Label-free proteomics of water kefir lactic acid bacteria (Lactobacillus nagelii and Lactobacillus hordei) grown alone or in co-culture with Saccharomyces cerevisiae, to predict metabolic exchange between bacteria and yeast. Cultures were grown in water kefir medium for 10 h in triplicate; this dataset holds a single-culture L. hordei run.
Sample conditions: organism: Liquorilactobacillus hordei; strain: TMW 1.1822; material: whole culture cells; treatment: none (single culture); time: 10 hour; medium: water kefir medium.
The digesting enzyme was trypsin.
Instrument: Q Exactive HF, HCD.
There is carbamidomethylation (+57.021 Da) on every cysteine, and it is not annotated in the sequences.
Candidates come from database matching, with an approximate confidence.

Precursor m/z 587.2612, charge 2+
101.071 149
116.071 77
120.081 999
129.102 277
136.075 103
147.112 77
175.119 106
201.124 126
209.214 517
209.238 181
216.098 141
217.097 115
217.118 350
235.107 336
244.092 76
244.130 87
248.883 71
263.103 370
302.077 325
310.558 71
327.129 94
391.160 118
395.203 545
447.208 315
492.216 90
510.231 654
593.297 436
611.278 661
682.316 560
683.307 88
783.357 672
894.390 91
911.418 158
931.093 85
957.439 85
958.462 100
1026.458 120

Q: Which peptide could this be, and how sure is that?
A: FDQTATN[Deamidated]GYR
How sure: confident

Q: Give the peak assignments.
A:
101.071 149 imm Q
116.071 77 ?
120.081 999 imm F
129.102 277 ?
136.075 103 imm Y
147.112 77 ?
175.119 106 y_1
201.124 126 ?
209.214 517 ?
209.238 181 ?
216.098 141 int(DQ-CO)
217.097 115 ?
217.118 350 ?
235.107 336 a_2
244.092 76 int(DQ)
244.130 87 ?
248.883 71 ?
263.103 370 b_2
302.077 325 ?
310.558 71 ?
327.129 94 ?
391.160 118 b_3
395.203 545 y_3
447.208 315 y_8-H2O(2+)
492.216 90 b_4
510.231 654 y_4
593.297 436 ?
611.278 661 y_5
682.316 560 y_6
683.307 88 ?
783.357 672 y_7
894.390 91 y_8-NH3
911.418 158 y_8
931.093 85 ?
957.439 85 ?
958.462 100 ?
1026.458 120 y_9

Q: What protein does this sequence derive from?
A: Ribonuclease J (rnj, A0A3Q8CYS2, Liquorilactobacillus hordei), residues 163 to 172.

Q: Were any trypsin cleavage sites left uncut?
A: Missed cleavages: none.